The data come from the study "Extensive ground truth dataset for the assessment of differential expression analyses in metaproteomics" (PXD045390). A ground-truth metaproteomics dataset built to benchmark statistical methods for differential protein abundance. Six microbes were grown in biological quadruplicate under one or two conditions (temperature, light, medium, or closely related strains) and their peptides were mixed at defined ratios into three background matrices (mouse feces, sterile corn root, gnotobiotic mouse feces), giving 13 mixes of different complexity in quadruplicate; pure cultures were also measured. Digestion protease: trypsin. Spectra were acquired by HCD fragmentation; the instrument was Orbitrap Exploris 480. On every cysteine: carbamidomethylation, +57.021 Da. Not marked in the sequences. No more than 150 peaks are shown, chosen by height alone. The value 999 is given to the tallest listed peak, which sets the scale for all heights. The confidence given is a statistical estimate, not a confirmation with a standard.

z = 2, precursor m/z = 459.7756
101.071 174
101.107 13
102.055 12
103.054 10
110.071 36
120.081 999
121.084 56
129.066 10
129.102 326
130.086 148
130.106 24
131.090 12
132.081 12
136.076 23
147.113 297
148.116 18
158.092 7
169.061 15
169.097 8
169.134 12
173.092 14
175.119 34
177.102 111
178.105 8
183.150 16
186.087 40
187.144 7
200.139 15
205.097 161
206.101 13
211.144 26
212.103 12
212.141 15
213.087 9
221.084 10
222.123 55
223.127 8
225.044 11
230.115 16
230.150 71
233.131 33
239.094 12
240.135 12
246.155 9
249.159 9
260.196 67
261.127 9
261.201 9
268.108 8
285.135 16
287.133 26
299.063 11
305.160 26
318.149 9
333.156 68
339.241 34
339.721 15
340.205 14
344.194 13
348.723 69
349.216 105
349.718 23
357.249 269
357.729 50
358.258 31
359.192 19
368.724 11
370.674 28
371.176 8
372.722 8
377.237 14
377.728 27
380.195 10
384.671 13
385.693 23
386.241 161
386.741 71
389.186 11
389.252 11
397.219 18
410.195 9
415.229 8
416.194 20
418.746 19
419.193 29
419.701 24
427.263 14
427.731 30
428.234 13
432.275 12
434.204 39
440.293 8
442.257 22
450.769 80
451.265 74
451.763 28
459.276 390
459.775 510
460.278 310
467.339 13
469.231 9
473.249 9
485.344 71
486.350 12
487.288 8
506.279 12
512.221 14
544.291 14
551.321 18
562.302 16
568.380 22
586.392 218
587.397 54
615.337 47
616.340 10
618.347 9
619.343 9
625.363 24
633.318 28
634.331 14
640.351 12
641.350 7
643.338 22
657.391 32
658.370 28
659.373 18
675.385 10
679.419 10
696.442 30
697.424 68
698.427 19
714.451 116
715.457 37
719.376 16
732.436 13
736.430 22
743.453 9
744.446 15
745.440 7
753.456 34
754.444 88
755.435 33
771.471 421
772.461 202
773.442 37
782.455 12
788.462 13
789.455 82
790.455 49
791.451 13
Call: FGQTKPLK
Est. probability: 0.99
Error: +3.5 ppm
Bonds covered: 7 of 7
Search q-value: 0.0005
Observed mass: 917.537 Da
Residues whose order the peaks leave open: none
Fragment ions: 101.071 imm. Q, 101.107 imm. K, 120.081 imm. F, 121.084 imm. F 13C, 129.102 y1-H2O, 130.086 y1-NH3, 130.106 y1-H2O 13C, 131.090 y1-NH3 13C, 147.113 y1, 148.116 y1 13C, 158.092 internal-GQ-CO, 177.102 a2, 178.105 a2 13C, 183.150 internal-PL-CO, 186.087 internal-GQ, 205.097 b2, 206.101 b2 13C, 211.144 internal-PL, 212.103 internal-QT-H2O, 212.141 internal-TK-H2O, 230.115 internal-QT, 230.150 internal-TK, 260.196 y2, 261.201 y2 13C, 287.133 internal-GQT, 305.160 a3, 333.156 b3, 339.241 y3-H2O, 348.723 y6-H2O++, 349.216 y6-NH3++, 349.718 y6-NH3++ 13C, 357.249 y3, 357.729 y6++, 377.237 y7-H2O++, 377.728 y7-NH3++, 386.241 y7++, 386.741 y7++ 13C, 415.229 internal-GQTK, 416.194 b4-H2O, 434.204 b4, 450.769 precursor-H2O++, 451.265 precursor-NH3++, 451.763 precursor-NH3++ 13C, 459.775 precursor++, 460.278 precursor++ 13C, 485.344 y4, 486.350 y4 13C, 544.291 b5-H2O, 562.302 b5, 568.380 y5-H2O, 586.392 y5, 587.397 y5 13C, 696.442 y6-H2O, 697.424 y6-NH3, 698.427 y6-NH3 13C, 714.451 y6, 715.457 y6 13C, 753.456 y7-H2O, 754.444 y7-NH3, 771.471 y7